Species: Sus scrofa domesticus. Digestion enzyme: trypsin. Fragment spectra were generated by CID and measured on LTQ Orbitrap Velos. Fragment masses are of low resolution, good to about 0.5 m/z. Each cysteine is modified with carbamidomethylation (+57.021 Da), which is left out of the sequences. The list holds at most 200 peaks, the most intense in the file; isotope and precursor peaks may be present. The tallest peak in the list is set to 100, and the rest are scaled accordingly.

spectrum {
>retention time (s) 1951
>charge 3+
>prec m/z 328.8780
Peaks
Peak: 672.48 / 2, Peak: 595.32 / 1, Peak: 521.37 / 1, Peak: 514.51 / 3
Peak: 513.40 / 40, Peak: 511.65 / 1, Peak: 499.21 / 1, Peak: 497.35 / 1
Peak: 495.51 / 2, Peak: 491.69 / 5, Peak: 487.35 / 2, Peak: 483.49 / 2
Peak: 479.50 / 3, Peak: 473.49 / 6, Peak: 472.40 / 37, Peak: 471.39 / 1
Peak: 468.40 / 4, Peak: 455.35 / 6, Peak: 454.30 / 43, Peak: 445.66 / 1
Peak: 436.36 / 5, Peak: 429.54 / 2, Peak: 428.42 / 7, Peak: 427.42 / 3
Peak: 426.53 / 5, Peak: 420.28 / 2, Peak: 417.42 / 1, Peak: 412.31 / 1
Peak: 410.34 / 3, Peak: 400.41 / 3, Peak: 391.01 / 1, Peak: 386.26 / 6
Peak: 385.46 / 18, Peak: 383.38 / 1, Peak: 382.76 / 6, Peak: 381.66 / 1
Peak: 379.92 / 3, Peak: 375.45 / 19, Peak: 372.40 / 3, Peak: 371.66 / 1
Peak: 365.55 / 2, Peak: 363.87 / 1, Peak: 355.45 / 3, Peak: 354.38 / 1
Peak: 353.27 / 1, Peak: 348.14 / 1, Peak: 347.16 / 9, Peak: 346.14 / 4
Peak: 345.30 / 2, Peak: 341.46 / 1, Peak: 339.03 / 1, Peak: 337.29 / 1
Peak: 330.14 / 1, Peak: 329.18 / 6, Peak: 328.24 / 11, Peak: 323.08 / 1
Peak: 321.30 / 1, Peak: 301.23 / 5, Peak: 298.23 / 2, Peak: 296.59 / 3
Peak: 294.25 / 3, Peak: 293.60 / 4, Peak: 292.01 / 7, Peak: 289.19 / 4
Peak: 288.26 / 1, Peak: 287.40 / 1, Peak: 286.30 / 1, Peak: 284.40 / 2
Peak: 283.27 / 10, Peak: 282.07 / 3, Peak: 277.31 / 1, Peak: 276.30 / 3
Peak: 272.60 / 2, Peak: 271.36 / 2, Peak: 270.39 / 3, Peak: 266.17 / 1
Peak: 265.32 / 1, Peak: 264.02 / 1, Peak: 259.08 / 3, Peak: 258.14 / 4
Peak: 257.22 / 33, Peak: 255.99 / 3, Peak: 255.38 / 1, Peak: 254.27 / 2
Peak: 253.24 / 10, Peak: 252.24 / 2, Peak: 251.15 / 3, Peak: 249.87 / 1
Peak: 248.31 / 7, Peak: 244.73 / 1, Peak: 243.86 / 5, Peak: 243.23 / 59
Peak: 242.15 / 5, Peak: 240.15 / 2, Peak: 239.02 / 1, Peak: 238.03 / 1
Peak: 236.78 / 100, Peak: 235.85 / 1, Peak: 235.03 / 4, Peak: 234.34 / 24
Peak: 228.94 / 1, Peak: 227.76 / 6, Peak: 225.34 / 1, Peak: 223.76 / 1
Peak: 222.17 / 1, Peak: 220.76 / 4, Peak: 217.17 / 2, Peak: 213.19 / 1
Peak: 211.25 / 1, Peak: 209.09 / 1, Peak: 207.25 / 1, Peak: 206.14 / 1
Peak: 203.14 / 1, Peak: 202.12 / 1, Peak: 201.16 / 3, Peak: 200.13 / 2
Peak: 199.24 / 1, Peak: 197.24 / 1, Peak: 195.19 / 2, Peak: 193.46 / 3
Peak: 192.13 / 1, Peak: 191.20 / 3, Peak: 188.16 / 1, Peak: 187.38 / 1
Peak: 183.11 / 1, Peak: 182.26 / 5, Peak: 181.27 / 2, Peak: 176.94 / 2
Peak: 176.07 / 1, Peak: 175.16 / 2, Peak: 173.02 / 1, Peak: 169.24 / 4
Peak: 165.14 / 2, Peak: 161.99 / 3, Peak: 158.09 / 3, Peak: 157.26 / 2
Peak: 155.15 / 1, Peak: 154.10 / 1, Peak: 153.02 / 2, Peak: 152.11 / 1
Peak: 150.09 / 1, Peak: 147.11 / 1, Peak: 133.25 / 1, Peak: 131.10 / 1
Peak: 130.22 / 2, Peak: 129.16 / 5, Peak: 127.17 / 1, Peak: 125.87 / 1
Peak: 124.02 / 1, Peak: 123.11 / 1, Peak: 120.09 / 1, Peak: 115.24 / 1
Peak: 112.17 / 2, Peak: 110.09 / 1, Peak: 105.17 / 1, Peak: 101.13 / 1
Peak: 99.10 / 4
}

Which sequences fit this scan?
IKASLPSIR
Probability correct: 99%
Not ruled out: none found

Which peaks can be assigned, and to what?
175.16 y1, 236.78 y4++, 257.22 b5++, 375.45 y3, 400.41 b4, 472.40 y4, 473.49 y4 13C, 513.40 b5, 514.51 b5 13C, 672.48 y6

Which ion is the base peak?
m/z 236.78 is assigned as y4++, that is, the last 4 residues (PSIR), charge 2+.

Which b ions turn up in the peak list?
b4 and b5.

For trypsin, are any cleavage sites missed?
Number missed: 1, directly after K2.